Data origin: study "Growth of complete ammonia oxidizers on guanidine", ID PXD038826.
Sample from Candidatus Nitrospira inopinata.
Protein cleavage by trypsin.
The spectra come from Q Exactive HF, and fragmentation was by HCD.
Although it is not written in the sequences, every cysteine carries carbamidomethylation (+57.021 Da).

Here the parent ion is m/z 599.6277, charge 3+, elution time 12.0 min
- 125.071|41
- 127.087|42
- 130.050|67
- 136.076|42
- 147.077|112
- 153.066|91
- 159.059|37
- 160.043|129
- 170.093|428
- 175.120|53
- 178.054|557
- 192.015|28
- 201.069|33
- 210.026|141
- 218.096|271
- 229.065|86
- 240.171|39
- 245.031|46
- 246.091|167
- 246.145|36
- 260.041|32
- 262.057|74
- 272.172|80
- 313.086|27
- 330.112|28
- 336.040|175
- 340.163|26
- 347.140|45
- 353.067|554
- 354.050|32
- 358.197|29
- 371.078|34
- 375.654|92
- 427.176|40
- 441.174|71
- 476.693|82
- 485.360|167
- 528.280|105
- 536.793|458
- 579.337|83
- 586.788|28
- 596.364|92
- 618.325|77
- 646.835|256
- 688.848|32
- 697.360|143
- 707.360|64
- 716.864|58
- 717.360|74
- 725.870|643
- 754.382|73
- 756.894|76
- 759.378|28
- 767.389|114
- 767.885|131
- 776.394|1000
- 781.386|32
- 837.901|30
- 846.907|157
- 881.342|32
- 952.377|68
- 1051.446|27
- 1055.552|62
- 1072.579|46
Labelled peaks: 175.120: y1; 272.172: y2; 596.364: y5; 1072.579: y9; 536.793: y9++; 618.325: y10++; 646.835: y11++; 697.360: y12++; 725.870: y13++; 776.394: y14++; 246.091: b2; 347.140: b3; 579.337: y5-NH3; 1055.552: y9-NH3; 528.280: y9-NH3++; 688.848: y12-NH3++; 716.864: y13-H2O++; 717.360: y13-NH3++; 767.389: y14-H2O++; 767.885: y14-NH3++; 229.065: b2-NH3; 330.112: b3-NH3; 218.096: a2; 340.163: internal PQN; 136.076: immonium Y
Possible peptides:
1. NMTGTGYPQNHPARPR: near certain, 99%
Modifications: none; Theoretical neutral mass: 1795.8536 Da; Matched intensity: 52%; From protein: Serine protease (NITINOP_1488, A0A0S4KRT8); Protein positions: 490-505; Neutral mass: 1795.861 Da; Residues whose order the peaks leave open: N1-M2, P8-H11, P12-R14